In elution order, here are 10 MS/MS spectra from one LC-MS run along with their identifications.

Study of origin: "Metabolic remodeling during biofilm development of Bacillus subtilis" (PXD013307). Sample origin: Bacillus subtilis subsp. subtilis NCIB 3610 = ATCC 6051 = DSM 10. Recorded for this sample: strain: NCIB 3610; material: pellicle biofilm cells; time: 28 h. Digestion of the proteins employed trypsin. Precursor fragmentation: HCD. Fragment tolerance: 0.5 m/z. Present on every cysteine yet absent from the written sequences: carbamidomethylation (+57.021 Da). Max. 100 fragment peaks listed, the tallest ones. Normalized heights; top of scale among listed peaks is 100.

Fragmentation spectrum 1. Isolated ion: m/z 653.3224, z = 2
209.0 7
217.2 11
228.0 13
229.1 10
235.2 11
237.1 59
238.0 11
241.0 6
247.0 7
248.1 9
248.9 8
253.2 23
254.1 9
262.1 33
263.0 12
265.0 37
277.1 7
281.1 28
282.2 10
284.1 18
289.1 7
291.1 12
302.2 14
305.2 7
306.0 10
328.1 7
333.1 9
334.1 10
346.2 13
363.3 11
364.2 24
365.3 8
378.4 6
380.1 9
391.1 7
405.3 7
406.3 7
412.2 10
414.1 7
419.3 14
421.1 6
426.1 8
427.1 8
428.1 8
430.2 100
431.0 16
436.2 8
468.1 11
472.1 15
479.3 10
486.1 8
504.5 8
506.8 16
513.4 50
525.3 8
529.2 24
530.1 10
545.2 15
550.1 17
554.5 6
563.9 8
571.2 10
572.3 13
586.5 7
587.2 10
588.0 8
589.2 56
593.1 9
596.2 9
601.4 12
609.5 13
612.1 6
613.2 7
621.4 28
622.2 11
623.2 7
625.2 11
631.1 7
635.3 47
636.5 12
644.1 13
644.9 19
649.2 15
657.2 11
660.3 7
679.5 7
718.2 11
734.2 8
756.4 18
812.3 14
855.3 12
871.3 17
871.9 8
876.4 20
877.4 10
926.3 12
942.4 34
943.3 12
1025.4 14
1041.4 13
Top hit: DTM(ox)GEVKVPADK, 99%
PTMs: oxidation on M3; Intensity explained: 27%; Observed mass: 1304.630 Da
Peaks accounted for: 262.1 is y2, 333.1 is y3, 364.2 is b3, 365.3 is b3 iso1, 412.2 is y4-H2O, 421.1 is b4, 430.2 is y4, 431.0 is y4 iso1, 529.2 is y5, 530.1 is y5 iso1, 550.1 is b5, 631.1 is b6-H2O, 649.2 is b6, 657.2 is y6, 756.4 is y7, 876.4 is b8, 877.4 is b8 iso1, 942.4 is y9, 943.3 is y9 iso1

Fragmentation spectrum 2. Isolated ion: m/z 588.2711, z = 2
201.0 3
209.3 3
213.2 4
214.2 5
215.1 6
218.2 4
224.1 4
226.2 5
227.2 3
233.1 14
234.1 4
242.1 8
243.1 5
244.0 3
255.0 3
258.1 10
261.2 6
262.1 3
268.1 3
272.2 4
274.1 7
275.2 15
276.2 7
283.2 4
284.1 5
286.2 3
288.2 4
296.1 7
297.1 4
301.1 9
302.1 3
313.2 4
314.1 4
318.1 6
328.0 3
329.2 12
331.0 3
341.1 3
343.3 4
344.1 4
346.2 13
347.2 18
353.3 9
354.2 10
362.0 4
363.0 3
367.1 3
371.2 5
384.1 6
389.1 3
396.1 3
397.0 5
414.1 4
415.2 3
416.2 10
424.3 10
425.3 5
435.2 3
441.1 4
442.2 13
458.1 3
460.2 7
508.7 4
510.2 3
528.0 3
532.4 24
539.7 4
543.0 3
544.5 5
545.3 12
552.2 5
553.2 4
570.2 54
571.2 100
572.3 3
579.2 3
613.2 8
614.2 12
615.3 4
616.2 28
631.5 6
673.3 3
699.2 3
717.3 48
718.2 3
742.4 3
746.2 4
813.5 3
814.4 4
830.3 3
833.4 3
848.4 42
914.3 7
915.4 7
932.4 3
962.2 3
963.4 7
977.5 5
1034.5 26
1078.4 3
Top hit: ENGEDVPYPR, 90%
PTMs: none; Intensity explained: 11%; Observed mass: 1174.528 Da
Peaks accounted for: 226.2 is b2-H2O, 272.2 is y2, 283.2 is b3-H2O, 284.1 is b3-NH3, 301.1 is b3, 435.2 is y3, 532.4 is y4, 545.3 is b5, 614.2 is y5-NH3, 615.3 is y5-NH3 iso1, 631.5 is y5

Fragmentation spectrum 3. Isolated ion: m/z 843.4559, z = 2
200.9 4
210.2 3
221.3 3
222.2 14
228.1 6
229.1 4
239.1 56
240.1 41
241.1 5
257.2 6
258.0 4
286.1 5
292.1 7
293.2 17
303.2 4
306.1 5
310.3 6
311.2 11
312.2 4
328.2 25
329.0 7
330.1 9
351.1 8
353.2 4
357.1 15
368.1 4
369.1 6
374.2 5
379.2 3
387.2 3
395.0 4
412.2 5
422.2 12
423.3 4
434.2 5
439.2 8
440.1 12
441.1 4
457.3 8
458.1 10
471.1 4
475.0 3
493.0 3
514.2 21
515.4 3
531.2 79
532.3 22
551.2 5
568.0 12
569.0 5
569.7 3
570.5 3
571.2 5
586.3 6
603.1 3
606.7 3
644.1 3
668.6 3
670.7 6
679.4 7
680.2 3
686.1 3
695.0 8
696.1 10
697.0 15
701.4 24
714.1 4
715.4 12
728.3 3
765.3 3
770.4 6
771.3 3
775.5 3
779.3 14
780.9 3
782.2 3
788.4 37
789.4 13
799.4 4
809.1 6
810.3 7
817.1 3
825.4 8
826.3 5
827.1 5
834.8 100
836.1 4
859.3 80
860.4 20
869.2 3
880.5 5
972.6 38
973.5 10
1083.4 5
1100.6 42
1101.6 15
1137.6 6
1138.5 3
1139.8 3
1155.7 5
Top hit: QKAEEQIASGIPMKR, 99%
PTMs: none; Intensity explained: 64%; Observed mass: 1684.897 Da
Peaks accounted for: 239.1 is b2-H2O, 257.2 is b2, 286.1 is y2-NH3, 303.2 is y2, 311.2 is b3-NH3, 328.2 is b3, 434.2 is y3, 439.2 is b4-H2O, 440.1 is b4-NH3, 441.1 is b4-NH3 iso1, 457.3 is b4, 514.2 is y4-NH3, 515.4 is y4-NH3 iso1, 531.2 is y4, 532.3 is y4 iso1, 586.3 is b5, 696.1 is b6-H2O, 701.4 is y6, 715.4 is y13^2+, 779.3 is y14^2+, 788.4 is y7, 789.4 is y7 iso1, 810.3 is b7-NH3, 834.8 is parent-H2O^2+, 859.3 is y8, 860.4 is y8 iso1, 880.5 is b8-H2O, 972.6 is y9, 973.5 is y9 iso1, 1100.6 is y10, 1101.6 is y10 iso1, 1137.6 is b11-H2O

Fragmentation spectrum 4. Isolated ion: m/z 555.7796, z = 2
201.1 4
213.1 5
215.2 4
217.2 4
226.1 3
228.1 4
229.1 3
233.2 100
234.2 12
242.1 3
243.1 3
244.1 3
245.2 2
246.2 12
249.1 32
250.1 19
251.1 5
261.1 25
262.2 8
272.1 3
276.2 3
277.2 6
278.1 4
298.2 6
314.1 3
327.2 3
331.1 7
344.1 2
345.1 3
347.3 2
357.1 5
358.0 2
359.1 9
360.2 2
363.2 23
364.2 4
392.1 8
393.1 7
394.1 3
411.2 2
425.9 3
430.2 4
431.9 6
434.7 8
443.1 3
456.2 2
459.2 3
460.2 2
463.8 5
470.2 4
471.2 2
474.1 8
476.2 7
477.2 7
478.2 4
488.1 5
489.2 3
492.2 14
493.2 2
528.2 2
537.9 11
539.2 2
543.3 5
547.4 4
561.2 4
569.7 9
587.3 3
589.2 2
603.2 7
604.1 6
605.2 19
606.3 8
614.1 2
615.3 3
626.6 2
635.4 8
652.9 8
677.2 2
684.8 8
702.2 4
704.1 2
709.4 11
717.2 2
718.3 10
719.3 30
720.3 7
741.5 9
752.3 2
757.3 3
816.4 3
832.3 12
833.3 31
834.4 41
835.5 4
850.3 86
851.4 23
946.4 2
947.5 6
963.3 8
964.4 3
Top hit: FIMNIETDK, 99%
PTMs: none; Intensity explained: 46%; Observed mass: 1109.545 Da
Peaks accounted for: 233.2 is a2, 243.1 is b2-H2O, 261.1 is b2, 345.1 is y3-H2O, 363.2 is y3, 392.1 is b3, 474.1 is y4-H2O, 492.2 is y4, 493.2 is y4 iso1, 605.2 is y5, 606.3 is y5 iso1, 719.3 is y6, 832.3 is b7-NH3 or y7-H2O, 833.3 is y7-NH3, 850.3 is y7, 851.4 is y7 iso1

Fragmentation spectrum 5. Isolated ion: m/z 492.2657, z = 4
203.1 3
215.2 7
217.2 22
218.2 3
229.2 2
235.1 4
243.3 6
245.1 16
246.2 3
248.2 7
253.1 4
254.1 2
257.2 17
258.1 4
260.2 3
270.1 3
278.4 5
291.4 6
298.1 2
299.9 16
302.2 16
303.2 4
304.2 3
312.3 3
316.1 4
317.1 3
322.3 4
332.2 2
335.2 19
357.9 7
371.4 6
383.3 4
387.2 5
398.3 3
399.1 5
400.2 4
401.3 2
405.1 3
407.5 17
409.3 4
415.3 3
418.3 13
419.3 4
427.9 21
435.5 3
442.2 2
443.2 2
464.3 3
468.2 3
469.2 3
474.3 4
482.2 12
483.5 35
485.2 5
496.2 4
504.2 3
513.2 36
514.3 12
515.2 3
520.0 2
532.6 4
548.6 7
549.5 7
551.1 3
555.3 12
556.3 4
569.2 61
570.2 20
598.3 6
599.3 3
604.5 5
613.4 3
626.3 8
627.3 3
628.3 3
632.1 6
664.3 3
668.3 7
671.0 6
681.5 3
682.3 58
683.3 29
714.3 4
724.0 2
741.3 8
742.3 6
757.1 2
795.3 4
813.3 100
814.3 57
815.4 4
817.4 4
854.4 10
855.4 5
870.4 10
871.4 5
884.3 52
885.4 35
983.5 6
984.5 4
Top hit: IRENIDELEGEIHGTLK, 90%
PTMs: none; Intensity explained: 21%; Observed mass: 1965.034 Da
Peaks accounted for: 253.1 is b2-NH3, 257.2 is b4^2+, 260.2 is y2, 270.1 is b2, 335.2 is y6^2+, 399.1 is b3, 418.3 is y4, 419.3 is y4 iso1, 427.9 is y8^2+, 513.2 is b4, 514.3 is b4 iso1, 555.3 is y5, 556.3 is y5 iso1, 626.3 is b5, 627.3 is b5 iso1, 668.3 is y6, 741.3 is b6, 854.4 is y8, 855.4 is y8 iso1, 870.4 is b7, 871.4 is b7 iso1

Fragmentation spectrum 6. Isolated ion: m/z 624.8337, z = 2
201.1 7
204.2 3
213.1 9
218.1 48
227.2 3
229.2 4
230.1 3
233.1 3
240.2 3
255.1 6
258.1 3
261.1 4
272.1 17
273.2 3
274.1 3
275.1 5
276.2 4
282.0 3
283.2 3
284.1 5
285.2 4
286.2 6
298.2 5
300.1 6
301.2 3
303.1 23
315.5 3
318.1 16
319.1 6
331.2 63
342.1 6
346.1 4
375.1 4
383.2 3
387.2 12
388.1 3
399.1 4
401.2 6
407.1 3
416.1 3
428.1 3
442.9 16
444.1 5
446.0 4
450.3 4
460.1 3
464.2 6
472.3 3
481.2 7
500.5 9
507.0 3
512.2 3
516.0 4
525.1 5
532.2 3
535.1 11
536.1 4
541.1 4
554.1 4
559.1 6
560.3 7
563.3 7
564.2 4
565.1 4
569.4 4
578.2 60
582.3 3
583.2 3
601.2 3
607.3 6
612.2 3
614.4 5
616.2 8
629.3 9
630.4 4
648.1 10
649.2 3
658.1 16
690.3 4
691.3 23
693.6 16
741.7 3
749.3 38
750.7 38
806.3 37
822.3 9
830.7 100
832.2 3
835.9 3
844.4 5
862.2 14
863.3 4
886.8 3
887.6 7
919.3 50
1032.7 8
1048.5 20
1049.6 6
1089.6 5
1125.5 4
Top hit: TVWITLSESGR, 90%
PTMs: none; Intensity explained: 15%; Observed mass: 1247.653 Da
Peaks accounted for: 201.1 is b2, 387.2 is b3, 388.1 is b3 iso1, 472.3 is a4, 535.1 is y5, 536.1 is y5 iso1, 583.2 is b5-H2O, 601.2 is b5, 648.1 is y6, 649.2 is y6 iso1, 749.3 is y7, 844.4 is y8-H2O, 862.2 is y8, 863.3 is y8 iso1, 1048.5 is y9, 1049.6 is y9 iso1

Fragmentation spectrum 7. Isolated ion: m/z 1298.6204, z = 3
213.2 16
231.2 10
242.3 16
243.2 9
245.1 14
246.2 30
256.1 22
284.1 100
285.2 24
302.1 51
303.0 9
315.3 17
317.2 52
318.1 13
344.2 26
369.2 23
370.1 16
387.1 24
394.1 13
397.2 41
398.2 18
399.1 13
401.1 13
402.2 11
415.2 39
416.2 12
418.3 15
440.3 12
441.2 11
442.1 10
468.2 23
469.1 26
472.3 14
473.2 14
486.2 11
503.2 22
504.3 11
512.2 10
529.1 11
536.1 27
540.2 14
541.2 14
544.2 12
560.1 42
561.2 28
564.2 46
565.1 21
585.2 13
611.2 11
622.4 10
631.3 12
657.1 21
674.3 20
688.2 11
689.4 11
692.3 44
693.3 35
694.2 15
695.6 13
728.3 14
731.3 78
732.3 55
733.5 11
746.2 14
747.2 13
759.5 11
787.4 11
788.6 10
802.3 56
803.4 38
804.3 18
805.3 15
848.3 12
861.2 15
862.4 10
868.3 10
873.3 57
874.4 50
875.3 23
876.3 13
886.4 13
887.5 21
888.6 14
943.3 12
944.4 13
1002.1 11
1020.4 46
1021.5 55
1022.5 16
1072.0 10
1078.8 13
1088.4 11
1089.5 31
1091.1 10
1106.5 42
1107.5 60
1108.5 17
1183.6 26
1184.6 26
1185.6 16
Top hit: ETALKPFVGYPGEIAYDDGTAENANSYFAAGNGWAVK, 99%
PTMs: none; Intensity explained: 37%; Observed mass: 3892.839 Da
Peaks accounted for: 246.2 is y2, 284.1 is b3-H2O, 302.1 is b3, 317.2 is y3, 394.1 is b7^2+, 397.2 is b4-H2O, 415.2 is b4, 416.2 is b4 iso1, 472.3 is b9^2+, 503.2 is y4, 560.1 is y5, 674.3 is y6, 731.3 is y7, 787.4 is b7 or b15^2+, 802.3 is y8, 873.3 is y9, 886.4 is b8, 943.3 is b9, 1020.4 is y10, 1088.4 is b10-H2O, 1089.5 is b21-H2O^2+ or b10-NH3, 1106.5 is b10, 1183.6 is y11

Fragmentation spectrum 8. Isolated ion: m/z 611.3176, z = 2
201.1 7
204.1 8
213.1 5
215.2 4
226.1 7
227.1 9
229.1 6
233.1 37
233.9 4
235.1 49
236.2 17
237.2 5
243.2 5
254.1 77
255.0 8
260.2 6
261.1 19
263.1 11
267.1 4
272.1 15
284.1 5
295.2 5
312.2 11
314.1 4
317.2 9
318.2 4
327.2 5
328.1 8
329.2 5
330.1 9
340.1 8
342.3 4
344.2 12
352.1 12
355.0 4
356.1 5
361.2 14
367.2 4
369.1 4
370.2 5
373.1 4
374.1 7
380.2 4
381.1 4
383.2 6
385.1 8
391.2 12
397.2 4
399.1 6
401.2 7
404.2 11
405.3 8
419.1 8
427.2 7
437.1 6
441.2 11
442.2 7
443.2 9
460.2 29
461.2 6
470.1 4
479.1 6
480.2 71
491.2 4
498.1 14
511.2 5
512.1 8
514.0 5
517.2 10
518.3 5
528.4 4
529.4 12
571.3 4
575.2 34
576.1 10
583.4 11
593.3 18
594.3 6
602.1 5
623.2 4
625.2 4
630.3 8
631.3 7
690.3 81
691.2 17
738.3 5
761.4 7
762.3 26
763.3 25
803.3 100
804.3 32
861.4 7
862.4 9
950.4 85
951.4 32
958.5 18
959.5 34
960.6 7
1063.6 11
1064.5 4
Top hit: GTLFLDDVWR, 99%
PTMs: none; Intensity explained: 46%; Observed mass: 1220.621 Da
Peaks accounted for: 254.1 is b3-H2O, 272.1 is b3, 344.2 is y2-NH3, 361.2 is y2, 391.2 is a4, 401.2 is b4-H2O, 419.1 is b4, 443.2 is y3-NH3, 460.2 is y3, 461.2 is y3 iso1, 575.2 is y4, 576.1 is y4 iso1, 690.3 is y5, 691.2 is y5 iso1, 762.3 is b7, 803.3 is y6, 804.3 is y6 iso1, 861.4 is b8, 950.4 is y7, 951.4 is y7 iso1, 1063.6 is y8, 1064.5 is y8 iso1

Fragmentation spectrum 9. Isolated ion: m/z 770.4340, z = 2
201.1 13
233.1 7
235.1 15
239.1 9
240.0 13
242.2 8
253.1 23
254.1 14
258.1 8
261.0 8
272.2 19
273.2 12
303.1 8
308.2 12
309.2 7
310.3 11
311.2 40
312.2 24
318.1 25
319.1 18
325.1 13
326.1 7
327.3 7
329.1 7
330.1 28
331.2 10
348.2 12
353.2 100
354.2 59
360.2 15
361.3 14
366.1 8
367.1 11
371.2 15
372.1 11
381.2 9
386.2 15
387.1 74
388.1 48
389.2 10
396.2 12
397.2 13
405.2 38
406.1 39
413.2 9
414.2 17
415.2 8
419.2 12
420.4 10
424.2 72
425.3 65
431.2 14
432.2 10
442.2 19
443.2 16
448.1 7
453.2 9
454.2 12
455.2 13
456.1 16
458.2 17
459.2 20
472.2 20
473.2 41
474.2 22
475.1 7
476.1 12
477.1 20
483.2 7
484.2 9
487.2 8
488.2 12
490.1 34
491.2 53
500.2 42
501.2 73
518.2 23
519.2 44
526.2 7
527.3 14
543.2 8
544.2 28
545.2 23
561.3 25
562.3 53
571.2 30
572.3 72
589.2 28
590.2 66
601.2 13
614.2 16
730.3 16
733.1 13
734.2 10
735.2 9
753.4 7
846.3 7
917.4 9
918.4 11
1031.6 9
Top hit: ISIPVIAIGGMTPDR, 90%
PTMs: none; Intensity explained: 5%; Observed mass: 1538.853 Da
Peaks accounted for: 201.1 is b2, 387.1 is y3, 488.2 is y4, 846.3 is y8, 917.4 is y9

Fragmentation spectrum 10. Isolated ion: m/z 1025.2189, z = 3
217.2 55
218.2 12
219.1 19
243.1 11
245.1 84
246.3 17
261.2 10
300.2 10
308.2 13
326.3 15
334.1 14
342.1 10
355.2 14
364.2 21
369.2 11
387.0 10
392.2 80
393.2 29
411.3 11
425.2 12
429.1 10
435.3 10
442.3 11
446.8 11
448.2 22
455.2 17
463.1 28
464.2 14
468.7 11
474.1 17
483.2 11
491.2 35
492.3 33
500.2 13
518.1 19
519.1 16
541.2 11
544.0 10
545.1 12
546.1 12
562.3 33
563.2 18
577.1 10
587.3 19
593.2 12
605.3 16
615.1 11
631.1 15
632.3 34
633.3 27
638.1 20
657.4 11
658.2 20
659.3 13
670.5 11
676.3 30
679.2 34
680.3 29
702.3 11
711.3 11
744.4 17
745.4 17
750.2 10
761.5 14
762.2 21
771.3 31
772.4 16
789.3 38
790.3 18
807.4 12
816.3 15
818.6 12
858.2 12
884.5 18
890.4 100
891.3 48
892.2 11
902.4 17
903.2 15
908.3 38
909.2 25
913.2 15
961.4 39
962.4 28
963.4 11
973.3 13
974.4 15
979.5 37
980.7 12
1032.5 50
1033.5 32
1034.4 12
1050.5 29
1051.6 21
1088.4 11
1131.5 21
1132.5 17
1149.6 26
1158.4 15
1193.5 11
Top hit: IGTYGLAILANAFDIPFFVAAPLSTFDTK, 98%
PTMs: none; Intensity explained: 23%; Observed mass: 3072.635 Da
Peaks accounted for: 435.3 is b4, 587.3 is b6-H2O, 593.2 is y5-H2O, 605.3 is b6, 676.3 is b7, 771.3 is y14^2+, 789.3 is b8, 790.3 is b8 iso1, 884.5 is b9-H2O, 908.3 is y8, 909.2 is y8 iso1, 979.5 is y9, 1032.5 is y10-H2O, 1033.5 is y10-H2O iso1, 1050.5 is y10, 1051.6 is y10 iso1, 1131.5 is y11-H2O, 1149.6 is y11